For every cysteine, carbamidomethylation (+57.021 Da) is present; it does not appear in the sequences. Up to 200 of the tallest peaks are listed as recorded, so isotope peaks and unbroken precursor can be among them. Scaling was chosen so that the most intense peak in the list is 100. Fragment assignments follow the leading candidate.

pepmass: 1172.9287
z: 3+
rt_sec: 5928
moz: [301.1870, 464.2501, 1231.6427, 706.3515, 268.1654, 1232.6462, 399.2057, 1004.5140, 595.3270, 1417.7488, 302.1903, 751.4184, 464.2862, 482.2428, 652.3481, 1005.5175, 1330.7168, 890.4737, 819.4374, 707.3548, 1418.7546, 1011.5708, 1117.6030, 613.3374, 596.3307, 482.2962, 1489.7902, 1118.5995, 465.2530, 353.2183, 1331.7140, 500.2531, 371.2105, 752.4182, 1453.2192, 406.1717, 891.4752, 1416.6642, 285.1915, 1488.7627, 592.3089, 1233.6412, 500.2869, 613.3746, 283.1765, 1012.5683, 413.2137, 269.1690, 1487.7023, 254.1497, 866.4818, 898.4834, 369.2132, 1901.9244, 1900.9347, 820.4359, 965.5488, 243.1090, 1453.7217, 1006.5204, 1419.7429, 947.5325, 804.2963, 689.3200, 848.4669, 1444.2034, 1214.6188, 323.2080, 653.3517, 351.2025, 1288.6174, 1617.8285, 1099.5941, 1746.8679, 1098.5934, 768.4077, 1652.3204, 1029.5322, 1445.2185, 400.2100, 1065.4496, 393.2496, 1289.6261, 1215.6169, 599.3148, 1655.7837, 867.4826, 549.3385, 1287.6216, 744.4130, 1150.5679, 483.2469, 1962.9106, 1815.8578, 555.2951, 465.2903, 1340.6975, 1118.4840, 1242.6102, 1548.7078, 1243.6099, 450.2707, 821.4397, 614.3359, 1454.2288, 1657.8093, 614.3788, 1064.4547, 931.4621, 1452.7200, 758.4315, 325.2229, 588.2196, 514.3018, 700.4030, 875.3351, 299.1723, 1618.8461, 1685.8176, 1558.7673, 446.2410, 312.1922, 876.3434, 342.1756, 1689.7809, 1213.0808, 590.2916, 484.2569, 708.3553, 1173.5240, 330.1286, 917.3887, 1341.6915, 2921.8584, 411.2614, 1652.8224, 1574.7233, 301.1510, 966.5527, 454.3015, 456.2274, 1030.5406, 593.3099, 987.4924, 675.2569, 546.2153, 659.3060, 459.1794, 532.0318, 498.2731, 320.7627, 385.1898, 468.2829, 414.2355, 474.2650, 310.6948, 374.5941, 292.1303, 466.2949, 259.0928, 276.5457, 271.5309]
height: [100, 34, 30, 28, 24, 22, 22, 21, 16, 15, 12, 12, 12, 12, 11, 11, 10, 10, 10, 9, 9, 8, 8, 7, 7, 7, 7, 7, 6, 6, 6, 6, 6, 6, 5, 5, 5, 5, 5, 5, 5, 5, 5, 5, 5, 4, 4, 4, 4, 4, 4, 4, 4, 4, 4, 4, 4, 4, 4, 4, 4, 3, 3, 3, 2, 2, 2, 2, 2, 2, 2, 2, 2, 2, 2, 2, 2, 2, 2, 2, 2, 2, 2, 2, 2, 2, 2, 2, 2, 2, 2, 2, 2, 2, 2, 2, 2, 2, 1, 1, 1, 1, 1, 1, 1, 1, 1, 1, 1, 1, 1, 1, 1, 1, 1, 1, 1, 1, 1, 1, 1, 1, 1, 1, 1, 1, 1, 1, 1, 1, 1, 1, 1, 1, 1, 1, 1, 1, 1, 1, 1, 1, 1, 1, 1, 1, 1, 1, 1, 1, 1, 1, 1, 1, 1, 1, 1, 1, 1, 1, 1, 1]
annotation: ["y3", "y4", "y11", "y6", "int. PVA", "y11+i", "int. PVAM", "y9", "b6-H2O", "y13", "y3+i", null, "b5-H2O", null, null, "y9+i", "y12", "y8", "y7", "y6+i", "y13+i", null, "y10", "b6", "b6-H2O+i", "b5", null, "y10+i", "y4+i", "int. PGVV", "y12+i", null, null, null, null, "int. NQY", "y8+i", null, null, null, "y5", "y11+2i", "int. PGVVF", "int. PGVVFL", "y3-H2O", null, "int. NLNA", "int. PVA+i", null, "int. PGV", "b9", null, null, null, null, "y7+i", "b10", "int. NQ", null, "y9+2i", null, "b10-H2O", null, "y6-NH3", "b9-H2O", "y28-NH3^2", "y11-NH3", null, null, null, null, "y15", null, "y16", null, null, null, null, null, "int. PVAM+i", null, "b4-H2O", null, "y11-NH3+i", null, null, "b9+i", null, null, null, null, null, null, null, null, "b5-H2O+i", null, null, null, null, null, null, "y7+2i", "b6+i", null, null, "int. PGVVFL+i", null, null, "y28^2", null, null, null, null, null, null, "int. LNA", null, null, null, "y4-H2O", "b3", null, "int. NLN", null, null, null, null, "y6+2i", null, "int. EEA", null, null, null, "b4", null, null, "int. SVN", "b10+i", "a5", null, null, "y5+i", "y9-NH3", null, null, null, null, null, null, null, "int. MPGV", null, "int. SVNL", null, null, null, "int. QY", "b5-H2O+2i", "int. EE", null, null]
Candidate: TIPVAMPGVVFLSGGQSEEEASVNLNAINQYPGK
Probability: 0.99
Runners-up: none
PTMs: none
Molecular formula: C155H246N40O51S
Error: +1.0 ppm
Matched intensity: 72%
Backbone bonds with an ion: 19 of 33
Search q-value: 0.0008
Order taken from the database: T1-P3, P7-V9, F11-E18, E20-A21, P32-K34

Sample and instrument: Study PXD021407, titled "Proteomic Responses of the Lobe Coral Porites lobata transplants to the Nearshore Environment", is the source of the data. The sample is from Porites lobata. Recorded for this sample: material: coral fragment; extract: host S9 post-mitochondrial protein fraction, tryptic digest. For digestion, trypsin was used. These are HCD spectra acquired on Q Exactive.